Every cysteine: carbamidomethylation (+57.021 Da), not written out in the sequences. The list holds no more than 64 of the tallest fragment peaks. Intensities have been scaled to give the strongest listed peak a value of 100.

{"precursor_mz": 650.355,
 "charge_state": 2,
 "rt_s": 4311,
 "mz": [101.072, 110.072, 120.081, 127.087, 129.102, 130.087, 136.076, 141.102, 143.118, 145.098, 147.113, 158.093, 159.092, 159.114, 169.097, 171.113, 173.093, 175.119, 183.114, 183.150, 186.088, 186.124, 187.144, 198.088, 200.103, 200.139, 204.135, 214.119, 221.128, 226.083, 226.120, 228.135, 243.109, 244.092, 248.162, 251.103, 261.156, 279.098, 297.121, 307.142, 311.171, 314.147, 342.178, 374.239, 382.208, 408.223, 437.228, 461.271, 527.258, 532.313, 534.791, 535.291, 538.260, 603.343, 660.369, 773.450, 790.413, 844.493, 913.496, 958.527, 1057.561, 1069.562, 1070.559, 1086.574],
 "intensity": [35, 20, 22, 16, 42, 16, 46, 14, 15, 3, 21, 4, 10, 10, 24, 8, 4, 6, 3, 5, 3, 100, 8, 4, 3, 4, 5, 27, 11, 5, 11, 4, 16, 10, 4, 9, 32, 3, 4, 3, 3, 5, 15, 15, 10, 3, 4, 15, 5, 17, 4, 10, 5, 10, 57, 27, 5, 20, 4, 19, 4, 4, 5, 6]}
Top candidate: NVQNALGAASLGGK (confidence 99%)
Elemental formula: C54H94N18O19
Theoretical neutral mass: 1298.6943 Da
Intensity explained: 66%
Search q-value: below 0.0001
Precursor neutral mass: 1298.695 Da
Order not shown by the fragments: N1-V2
Fragment ions:
101.072	Q immonium
129.102	y1-18
130.087	y1-17
143.118	internal LG-28
147.113	y1
158.093	internal NA-28
171.113	internal LG
186.088	internal NA
186.124	a2
200.103	internal GAA
200.139	internal VQ-28
204.135	y2
214.119	b2
228.135	internal VQ
243.109	internal QN
261.156	y3
314.147	internal QNA
342.178	b3
374.239	y4
461.271	y5
527.258	b5
532.313	y6
534.791	y12-18^2
535.291	y12-17^2
603.343	y7
660.369	y8
773.450	y9
844.493	y10
958.527	y11
1069.562	y12-17
1070.559	y12-17 isotope
1086.574	y12

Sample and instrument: The sample was prepared from Glycine max. enzyme=trypsin. The peptides were measured on Q Exactive HF.